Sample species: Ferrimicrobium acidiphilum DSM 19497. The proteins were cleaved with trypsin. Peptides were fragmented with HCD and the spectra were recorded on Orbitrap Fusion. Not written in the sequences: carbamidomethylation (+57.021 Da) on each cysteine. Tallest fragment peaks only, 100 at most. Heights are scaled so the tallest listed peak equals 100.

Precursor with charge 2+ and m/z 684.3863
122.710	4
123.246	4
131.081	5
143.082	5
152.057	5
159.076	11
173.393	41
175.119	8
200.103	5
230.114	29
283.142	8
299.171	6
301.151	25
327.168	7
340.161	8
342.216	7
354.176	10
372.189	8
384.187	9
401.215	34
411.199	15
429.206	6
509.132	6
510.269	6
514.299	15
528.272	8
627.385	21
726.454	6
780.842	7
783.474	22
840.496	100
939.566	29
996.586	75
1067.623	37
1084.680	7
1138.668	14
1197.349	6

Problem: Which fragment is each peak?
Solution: 175.12 [y(1) +R] | 401.22 [y(3) +PE] | 514.30 [y(4) +L] | 627.39 [y(5) +I] | 726.45 [y(6) +V] | 783.47 [y(7) +G] | 840.50 [y(8) +G] | 939.57 [y(9) +V] | 996.59 [y(10) +G] | 1067.62 [y(11) +A] | 1138.67 [y(12) +A] | 159.08 [b(2) +SA] | 230.11 [b(3) +A] | 301.15 [b(4) +A] | 372.19 [b(5) +A] | 429.21 [b(6) +G] | 384.19 [y(3)-NH3] | 283.14 [b(4)-H2O] | 354.18 [b(5)-H2O] | 411.20 [b(6)-H2O] | 510.27 [b(7)-H2O] | 131.08 [a(2)] | 143.08 [int. AA] | 200.10 [int. AAG] | 299.17 [int. AAGV]

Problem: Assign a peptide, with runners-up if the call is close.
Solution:
1. SAAAAGVGGVILPER: high

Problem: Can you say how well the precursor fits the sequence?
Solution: Computed m/z 684.3857, giving +0.9 ppm error.

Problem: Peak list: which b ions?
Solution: b2, b3, b4, b5 and b6.

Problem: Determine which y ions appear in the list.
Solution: y1, y3, y4, y5, y6, y7, y8, y9, y10, y11 and y12.

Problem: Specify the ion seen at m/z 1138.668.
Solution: Peak at m/z 1138.668, assigned y(12): the last 12 residues (AAGVGGVILPER), charge 1+.